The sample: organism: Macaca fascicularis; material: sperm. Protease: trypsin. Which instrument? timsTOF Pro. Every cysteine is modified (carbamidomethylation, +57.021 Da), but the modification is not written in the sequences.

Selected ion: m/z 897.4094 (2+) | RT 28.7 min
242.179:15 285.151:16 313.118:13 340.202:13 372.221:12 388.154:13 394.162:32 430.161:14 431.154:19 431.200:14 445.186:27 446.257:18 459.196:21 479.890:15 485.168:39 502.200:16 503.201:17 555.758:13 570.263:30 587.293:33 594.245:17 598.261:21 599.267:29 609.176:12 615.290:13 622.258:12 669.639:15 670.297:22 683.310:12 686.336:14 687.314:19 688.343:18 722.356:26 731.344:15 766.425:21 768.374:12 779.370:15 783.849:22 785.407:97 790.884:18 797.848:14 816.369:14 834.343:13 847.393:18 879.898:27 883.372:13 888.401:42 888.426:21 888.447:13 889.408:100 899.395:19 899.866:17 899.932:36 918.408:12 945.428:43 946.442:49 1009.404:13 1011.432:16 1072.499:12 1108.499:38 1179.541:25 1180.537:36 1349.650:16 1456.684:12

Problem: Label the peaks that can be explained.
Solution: 446.257 -> y4, 688.343 -> y6, 785.407 -> y7, 945.428 -> y8, 1108.499 -> y9, 1179.541 -> y10, 1349.650 -> y12, 783.849 -> y14^2+, 285.151 -> b3, 445.186 -> b4, 502.200 -> b5, 615.290 -> b6, 686.336 -> b7, 1009.404 -> b9, 768.374 -> y7-NH3, 485.168 -> b5-NH3, 598.261 -> b6-NH3, 587.293 -> a6, 888.426 -> prec-H2O^2+, 1180.537 -> y10 iso1

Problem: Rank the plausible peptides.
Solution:
* QVGCGIAYCPNQDALK, 99%